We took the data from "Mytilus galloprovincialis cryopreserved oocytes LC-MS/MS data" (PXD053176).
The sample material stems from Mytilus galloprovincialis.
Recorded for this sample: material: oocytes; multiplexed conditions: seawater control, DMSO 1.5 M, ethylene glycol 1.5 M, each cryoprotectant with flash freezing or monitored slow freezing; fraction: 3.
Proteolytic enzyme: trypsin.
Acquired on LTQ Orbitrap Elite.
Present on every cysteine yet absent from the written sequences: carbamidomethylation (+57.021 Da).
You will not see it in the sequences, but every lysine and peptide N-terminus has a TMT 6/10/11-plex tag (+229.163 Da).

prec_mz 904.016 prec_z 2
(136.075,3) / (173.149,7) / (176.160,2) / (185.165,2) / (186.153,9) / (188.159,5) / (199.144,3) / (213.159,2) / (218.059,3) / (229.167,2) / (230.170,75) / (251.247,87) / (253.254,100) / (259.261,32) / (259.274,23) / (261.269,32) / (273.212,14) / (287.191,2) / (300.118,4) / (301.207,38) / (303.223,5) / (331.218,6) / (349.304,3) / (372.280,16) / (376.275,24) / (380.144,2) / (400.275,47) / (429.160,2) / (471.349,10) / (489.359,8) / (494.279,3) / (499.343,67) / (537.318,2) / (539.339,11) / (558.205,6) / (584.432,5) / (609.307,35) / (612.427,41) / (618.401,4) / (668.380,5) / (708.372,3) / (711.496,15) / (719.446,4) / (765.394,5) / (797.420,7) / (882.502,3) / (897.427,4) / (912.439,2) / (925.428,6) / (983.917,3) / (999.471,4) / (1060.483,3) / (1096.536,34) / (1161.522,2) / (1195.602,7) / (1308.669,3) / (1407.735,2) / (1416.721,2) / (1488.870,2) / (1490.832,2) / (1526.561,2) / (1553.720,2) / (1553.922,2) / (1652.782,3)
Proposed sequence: AVVIVPSDEEYK
Posterior probability: 0.99
Mods: only the fixed ones; Elemental formula: C77[13C]8H137N15[15N]2O25; Calculated mass: 1806.0181 Da; Matched intensity: 51%; Bonds covered: 10 of 11; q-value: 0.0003; Protein match: Heterogeneous nuclear ribonucleoprotein U-like protein 1 (MGAL_10B089237, A0A8B6GMB0); Protein positions: 529-540; Observed mass: 1806.017 Da; Order not shown by the fragments: S7-D8
Peak assignments:
(136.075,3) [imm. Y] / (173.149,7) [?] / (176.160,2) [?] / (185.165,2) [internal VI-CO] / (186.153,9) [?] / (188.159,5) [?] / (199.144,3) [internal VV] / (213.159,2) [internal VI] / (218.059,3) [?] / (229.167,2) [?] / (230.170,75) [cleaved tag] / (251.247,87) [?] / (253.254,100) [?] / (259.261,32) [?] / (259.274,23) [?] / (261.269,32) [?] / (273.212,14) [a1] / (287.191,2) [?] / (300.118,4) [internal PSD] / (301.207,38) [b1] / (303.223,5) [?] / (331.218,6) [?] / (349.304,3) [?] / (372.280,16) [a2] / (376.275,24) [y1] / (380.144,2) [?] / (400.275,47) [b2] / (429.160,2) [internal PSDE] / (471.349,10) [a3] / (489.359,8) [?] / (494.279,3) [?] / (499.343,67) [b3] / (537.318,2) [?] / (539.339,11) [y2] / (558.205,6) [internal PSDEE] / (584.432,5) [a4] / (609.307,35) [?] / (612.427,41) [b4] / (618.401,4) [?] / (668.380,5) [y3] / (708.372,3) [?] / (711.496,15) [b5] / (719.446,4) [?] / (765.394,5) [?] / (797.420,7) [y4] / (882.502,3) [?] / (897.427,4) [?] / (912.439,2) [?] / (925.428,6) [?] / (983.917,3) [?] / (999.471,4) [y6] / (1060.483,3) [?] / (1096.536,34) [y7] / (1161.522,2) [?] / (1195.602,7) [y8] / (1308.669,3) [?] / (1407.735,2) [?] / (1416.721,2) [?] / (1488.870,2) [?] / (1490.832,2) [?] / (1526.561,2) [?] / (1553.720,2) [?] / (1553.922,2) [?] / (1652.782,3) [?]